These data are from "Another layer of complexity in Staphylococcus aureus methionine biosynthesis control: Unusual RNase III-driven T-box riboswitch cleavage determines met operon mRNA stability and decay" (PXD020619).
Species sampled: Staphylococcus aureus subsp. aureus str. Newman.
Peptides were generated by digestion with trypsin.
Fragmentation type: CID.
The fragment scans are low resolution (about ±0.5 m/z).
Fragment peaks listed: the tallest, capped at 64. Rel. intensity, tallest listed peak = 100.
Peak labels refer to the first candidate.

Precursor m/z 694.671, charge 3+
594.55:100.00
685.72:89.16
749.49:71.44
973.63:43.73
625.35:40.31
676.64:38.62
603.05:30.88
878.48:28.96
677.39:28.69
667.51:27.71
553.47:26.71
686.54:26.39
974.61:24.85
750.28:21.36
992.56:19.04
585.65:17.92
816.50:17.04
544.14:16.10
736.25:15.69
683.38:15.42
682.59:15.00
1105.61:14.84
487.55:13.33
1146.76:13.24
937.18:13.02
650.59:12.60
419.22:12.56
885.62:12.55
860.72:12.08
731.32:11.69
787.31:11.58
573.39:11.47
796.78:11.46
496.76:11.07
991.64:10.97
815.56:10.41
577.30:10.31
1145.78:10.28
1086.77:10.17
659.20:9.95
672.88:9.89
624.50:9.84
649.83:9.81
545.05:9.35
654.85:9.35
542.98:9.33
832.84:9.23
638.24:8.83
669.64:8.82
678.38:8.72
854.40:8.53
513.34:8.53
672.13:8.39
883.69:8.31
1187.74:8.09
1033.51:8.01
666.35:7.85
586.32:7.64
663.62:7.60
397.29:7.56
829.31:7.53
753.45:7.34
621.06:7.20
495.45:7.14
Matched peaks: 419.22 y5, 553.47 b9²⁺, 577.30 y7, 603.05 b10²⁺, 667.51 b11²⁺, 749.49 y9, 753.45 b13²⁺, 829.31 b7, 832.84 b15²⁺, 878.48 y10, 992.56 b8, 1105.61 b9
Ranking:
#1 NTEKNELYLVEGDSAGGSAK (prob. 0.99)
Formula: C87H140N24O35
Backbone bonds with an ion: 7 of 19
Neutral mass: 2080.991 Da
Order not fixed by the main ion series: N1-L7, G12-D13, S14-A15, G16-K20